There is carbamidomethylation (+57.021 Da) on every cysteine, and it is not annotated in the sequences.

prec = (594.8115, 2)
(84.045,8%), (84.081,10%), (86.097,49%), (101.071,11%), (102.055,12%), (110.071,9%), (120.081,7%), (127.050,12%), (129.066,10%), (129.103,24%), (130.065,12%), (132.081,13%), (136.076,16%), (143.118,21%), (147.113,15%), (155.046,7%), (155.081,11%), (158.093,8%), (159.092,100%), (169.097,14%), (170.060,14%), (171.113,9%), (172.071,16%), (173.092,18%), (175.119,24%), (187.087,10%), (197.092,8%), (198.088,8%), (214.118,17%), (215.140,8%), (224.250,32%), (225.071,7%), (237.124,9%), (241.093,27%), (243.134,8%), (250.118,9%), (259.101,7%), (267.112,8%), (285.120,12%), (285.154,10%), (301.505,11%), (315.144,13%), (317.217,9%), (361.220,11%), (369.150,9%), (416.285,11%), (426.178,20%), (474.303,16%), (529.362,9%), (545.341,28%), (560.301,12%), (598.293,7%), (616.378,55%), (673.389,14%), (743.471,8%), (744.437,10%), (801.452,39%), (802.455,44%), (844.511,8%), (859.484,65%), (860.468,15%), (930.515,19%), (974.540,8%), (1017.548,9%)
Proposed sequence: GNSAGWAALSVR
Confidence in the match: confident, 99%
Mods: none | Calculated mass: 1187.6047 Da | Intensity explained: 49% | Bond coverage: 9 of 11 | From protein: Probable allantoicase (alc, A0ABY6IEF8) | Taxon: Streptomyces peucetius | Measured neutral mass: 1187.608 Da | Order taken from the database: G1-N2, S10-V11
Peak assignments:
159.092  imm W
859.484  y_8
616.378  y_6
86.097  imm L/I
802.455  y_7
545.341  y_5
241.093  b_3-H2O
175.119  y_1
930.515  y_9
474.303  y_4
172.071  b_2
315.144  internal AGW
101.071  internal AG-CO
361.220  y_3
129.066  internal AG
1017.548  y_10
369.150  b_5-H2O
158.093  y_1-NH3
155.046  b_2-NH3
259.101  b_3
Probable second peptide in the scan: VNETVDIVGIK, 2+, precursor 593.84. Ions: y_1 147.113, b_2 214.118, y_3 317.217, y_4 416.285, y_7 743.471, y_8 844.511

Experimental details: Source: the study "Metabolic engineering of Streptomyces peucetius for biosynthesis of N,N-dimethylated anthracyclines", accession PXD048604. Taxon: Streptomyces peucetius subsp. caesius. The industrial Streptomyces peucetius strain G001 was engineered with aclarubicin and rhodomycin pathway genes and a dnrS deletion to produce N,N-dimethylated anthracyclines. Label-free quantitative proteomics of the engineered strain MAG304, grown in E1 medium and harvested after 2, 3 or 4 days, was used to check whether the P450 DoxA is abundant enough. The sample was digested using trypsin. Recorded with HCD fragmentation (instrument: Q Exactive HF).